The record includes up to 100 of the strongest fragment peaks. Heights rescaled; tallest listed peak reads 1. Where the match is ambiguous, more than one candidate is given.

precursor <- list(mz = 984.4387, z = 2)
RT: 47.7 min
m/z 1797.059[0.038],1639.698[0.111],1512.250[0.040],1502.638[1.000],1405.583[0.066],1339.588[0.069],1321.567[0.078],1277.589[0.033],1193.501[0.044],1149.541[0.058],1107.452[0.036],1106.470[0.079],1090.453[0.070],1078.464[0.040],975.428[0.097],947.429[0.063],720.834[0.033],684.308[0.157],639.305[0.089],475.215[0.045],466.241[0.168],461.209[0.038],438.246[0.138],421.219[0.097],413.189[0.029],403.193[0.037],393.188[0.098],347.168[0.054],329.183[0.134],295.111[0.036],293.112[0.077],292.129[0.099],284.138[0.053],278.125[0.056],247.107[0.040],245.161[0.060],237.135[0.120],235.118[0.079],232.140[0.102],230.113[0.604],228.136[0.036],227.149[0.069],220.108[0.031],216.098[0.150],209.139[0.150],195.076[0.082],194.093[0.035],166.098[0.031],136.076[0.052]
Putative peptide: TQVHPWERDQYMSQY
Certainty: very high, 99%
Also possible: -
PTMs: none
Molecular formula: C87H122N24O27S
Calculated monoisotopic mass: 1966.8632 Da
Mass error: -0.2 ppm
Share of listed intensity explained: 72%
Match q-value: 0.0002
Source protein: Glutamine synthetase (glnA, A0A0B6AMQ4)
Residues: 430-444
Observed mass: 1966.863 Da
Stretches of unproven order: T1-Q2, W6-E7, R8-D9, M12-Y15
Annotated peaks: imm. Y at 136.08 | int. VH-CO at 209.14 | int. SQ at 216.10 | int. QV at 228.14 | b2 at 230.11 | int. HP at 235.12 | int. VH at 237.14 | int. PW at 284.14 | y2-H2O at 292.13 | y2-NH3 at 293.11 | int. YM at 295.11 | b3 at 329.18 | a4 at 438.25 | b4 at 466.24 | b10++ at 639.31 | int. PWERD at 684.31 | b11++ at 720.83 | prec-H2O++ at 975.43 | y8 at 1090.45 | b9 at 1149.54 | b10 at 1277.59 | y10 at 1405.58 | y11 at 1502.64 | y12 at 1639.70

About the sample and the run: Origin (species): Priestia megaterium NBRC 15308 = ATCC 14581. Sample details: strain: NBRC 15308 (ATCC 14581). Protease for the digest: trypsin. The peptides were measured on Q Exactive.